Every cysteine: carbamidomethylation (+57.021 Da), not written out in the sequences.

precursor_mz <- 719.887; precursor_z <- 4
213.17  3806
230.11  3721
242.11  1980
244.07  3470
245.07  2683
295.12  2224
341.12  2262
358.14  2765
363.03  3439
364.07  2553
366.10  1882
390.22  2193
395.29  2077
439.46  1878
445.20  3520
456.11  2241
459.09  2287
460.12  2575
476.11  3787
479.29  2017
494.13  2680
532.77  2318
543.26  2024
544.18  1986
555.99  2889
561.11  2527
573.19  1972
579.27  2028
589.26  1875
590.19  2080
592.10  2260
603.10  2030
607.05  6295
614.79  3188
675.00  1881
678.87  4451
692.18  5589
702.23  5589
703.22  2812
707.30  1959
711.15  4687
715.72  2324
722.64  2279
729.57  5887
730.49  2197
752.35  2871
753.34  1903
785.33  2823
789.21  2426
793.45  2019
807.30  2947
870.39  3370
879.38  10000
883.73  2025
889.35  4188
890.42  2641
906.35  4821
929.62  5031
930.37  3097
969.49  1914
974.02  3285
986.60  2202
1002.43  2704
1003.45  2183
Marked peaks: 363.03: y(3) +SEK, 476.11: y(4) +L, 589.26: y(5) +L, 295.12: y(5)++, 752.35: y(6) +Y, 889.35: y(7) +H, 445.20: y(7)++, 1002.43: y(8) +L, 614.79: y(10)++ +LL, 678.87: y(12)++ +GA, 729.57: y(13)++ +T, 793.45: y(14)++ +Q, 879.38: y(16)++ +GN, 929.62: y(17)++ +T, 230.11: b(2) +ND, 358.14: b(3) +Q, 543.26: b(5) +GK, 807.30: b(7) +YT, 906.35: b(8) +V, 341.12: b(3)-NH3, 789.21: b(7)-H2O or b(15)++, 890.42: y(7) iso1, 1003.45: y(8) iso1
Likeliest peptide: NDQGKYTVLTGNQTGALLLHYLLSEK
Posterior probability: 99%
Modified residues: none
Elemental formula: C128H206N34O41
Calculated monoisotopic mass: 2875.5080 Da
Share of listed intensity explained: 42%
Source protein: Phosphoglucomutase (pgcA, P18159)
Residues: 315-340
Species: Bacillus subtilis
Neutral mass: 2875.519 Da
Residues whose order the peaks leave open: N1-D2, G4-K5, Y6-T7, G11-N12, G15-A16, S24-K26

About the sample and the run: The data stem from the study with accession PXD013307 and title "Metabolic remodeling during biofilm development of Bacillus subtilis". Organism: Bacillus subtilis subsp. subtilis NCIB 3610 = ATCC 6051 = DSM 10. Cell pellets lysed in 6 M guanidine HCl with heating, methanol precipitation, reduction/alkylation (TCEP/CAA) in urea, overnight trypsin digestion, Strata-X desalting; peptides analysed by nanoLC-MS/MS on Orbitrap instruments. Recorded for this sample: strain: NCIB 3610; material: pellicle biofilm cells; time: 28 h. The peptides result from digestion with trypsin. Precursors were fragmented using HCD. Fragment masses are of low resolution, good to about 0.5 m/z.